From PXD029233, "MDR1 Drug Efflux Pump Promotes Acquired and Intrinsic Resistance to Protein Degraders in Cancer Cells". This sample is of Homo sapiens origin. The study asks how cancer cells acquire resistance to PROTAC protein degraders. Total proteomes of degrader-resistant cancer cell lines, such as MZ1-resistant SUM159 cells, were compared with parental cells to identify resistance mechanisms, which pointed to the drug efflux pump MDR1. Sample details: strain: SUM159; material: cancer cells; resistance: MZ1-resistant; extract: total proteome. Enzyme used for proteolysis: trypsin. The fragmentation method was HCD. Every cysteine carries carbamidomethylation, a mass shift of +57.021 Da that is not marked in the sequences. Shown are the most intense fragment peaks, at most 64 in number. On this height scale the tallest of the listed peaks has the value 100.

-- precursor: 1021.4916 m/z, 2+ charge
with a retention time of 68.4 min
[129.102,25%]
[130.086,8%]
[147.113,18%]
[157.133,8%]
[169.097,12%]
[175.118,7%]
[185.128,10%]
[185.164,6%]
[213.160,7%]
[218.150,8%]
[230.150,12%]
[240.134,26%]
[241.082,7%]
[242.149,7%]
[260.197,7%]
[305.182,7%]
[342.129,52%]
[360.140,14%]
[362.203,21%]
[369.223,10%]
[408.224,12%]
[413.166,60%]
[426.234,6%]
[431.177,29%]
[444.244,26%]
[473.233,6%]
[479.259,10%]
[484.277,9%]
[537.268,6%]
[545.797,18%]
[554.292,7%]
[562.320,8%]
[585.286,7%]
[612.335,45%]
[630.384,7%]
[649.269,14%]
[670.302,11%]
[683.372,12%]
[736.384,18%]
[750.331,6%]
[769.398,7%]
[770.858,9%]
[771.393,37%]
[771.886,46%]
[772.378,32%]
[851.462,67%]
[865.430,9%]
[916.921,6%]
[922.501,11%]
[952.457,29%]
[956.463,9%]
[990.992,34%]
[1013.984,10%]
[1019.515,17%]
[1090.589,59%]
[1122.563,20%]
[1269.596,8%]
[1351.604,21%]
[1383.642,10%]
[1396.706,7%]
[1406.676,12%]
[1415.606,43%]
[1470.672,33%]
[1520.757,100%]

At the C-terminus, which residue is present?
Lysine, i.e. K.

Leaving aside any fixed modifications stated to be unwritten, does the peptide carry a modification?
Yes. To report: oxidation on M9.

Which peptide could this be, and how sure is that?
1. ALSNSVSNM(ox)GLSESSSLGSAK (99%)

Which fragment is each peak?
129.10: y1-H2O, 130.09: y1-NH3, 147.11: y1, 157.13: a2, 185.13: b2, 218.15: y2, 305.18: y3, 362.20: y4, 473.23: b5, 554.29: b6-H2O, 562.32: y6, 736.38: y8, 865.43: y9, 952.46: y10, 1122.56: y12, 1269.60: y13, 1383.64: y14, 1406.68: y15-CH4SO, 1470.67: y15